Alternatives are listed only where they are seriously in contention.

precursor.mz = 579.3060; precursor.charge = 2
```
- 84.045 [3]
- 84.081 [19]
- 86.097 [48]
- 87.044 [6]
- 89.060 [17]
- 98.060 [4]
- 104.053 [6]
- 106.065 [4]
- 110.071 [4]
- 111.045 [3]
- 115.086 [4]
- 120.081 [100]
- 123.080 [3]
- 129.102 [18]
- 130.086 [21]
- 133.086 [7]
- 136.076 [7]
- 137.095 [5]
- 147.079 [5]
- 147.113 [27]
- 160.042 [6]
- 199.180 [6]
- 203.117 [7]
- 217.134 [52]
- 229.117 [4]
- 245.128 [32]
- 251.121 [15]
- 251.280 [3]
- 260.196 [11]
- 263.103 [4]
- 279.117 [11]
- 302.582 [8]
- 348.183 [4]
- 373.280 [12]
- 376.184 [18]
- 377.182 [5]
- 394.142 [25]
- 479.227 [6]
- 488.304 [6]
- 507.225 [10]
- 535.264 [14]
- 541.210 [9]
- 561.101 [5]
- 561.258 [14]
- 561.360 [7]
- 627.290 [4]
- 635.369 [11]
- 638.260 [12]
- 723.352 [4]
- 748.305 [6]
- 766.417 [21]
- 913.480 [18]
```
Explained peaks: 84.081 = imm. K-NH3, 86.097 = imm. L/I, 104.053 = imm. M, 120.081 = imm. F, 129.102 = y1-H2O, 130.086 = y1-NH3, 147.113 = y1, 217.134 = a2, 229.117 = int(DL), 245.128 = b2, 251.121 = int(FM-CO), 260.196 = y2, 263.103 = int(FD), 279.117 = int(FM), 373.280 = y3, 376.184 = int(FDL), 394.142 = int(MFD), 488.304 = y4, 507.225 = int(MFDL), 541.210 = int(FMFD), 635.369 = y5, 638.260 = int(PFMFD), 766.417 = y6, 913.480 = y7
Call: FPFMFDLLK
Assignment confidence: near certain
Runners-up: none
Mods: none
Chemical formula: C59H84N10O12S
Calculated mass: 1156.5991 Da
Precursor error: -1.4 ppm
Share of listed intensity explained: 75%
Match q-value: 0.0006
Measured neutral mass: 1156.597 Da
Order not fixed by the main ion series: F1-P2

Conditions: Sample origin: Plasmodium falciparum 3D7. Experimental condition: genotype: episomal PfRbx1-myc expression; treatment: Myc-Trap immunoprecipitation; extract: anti-Myc immunoprecipitate eluate. Digested with trypsin. The mass spectrometer used was Q Exactive HF, with HCD as the fragmentation method.